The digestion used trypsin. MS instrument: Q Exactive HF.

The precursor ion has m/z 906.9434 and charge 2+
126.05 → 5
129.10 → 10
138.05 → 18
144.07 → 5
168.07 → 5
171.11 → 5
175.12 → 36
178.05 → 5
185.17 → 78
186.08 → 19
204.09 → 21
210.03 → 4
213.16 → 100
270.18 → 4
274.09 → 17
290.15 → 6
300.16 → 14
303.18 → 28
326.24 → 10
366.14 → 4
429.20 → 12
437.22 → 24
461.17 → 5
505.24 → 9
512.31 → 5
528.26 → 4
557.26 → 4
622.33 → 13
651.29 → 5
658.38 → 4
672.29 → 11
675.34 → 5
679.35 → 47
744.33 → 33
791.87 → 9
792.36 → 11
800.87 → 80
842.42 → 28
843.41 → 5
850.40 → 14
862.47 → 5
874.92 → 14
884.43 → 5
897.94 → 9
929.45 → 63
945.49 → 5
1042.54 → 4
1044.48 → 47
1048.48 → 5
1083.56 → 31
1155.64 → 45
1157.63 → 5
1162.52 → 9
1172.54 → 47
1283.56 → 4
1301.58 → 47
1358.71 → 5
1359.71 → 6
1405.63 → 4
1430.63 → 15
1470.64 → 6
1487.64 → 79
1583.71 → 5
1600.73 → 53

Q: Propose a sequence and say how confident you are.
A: IVLGQ[Deamidated]EQDSYGGKFDR
Probability correct: 99%

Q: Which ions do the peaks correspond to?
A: 175.12 y1 +R | 290.15 y2 +D | 437.22 y3 +F | 622.33 y5 +GK | 679.35 y6 +G | 842.42 y7 +Y | 929.45 y8 +S | 1044.48 y9 +D | 1172.54 y10 +Q | 1301.58 y11 +E | 651.29 y11 2+ | 1430.63 y12 +Q[Deamidated] | 1487.64 y13 +G | 744.33 y13 2+ | 1600.73 y14 +L | 800.87 y14 2+ | 850.40 y15 2+ +V | 213.16 b2 +IV | 326.24 b3 +L | 512.31 b5 +GQ[Deamidated] | 884.43 b8 +EQD | 1283.56 y11-H2O | 1583.71 y14-NH3 | 791.87 y14-H2O 2+ | 185.17 a2 | 897.94 precursor-H2O 2+ | 171.11 internal LG | 270.18 internal VLG | 300.16 internal LGQ[Deamidated] | 429.20 internal LGQ[Deamidated]E | 792.36 y14-H2O 2+ isotope

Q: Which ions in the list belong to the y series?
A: y1, y2, y3, y5, y6, y7, y8, y9, y10, y11, y12, y13, y14 and y15.

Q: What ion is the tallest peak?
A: The signal at m/z 213.16 is annotated b2: the first 2 residues (IV), charge 1+.

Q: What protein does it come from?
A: Serum amyloid P-component (APCS, P02743), residues 150 to 165.

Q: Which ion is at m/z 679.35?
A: The peak at m/z 679.35 is the ion y6, which here means the last 6 residues (GGKFDR), charge 1+.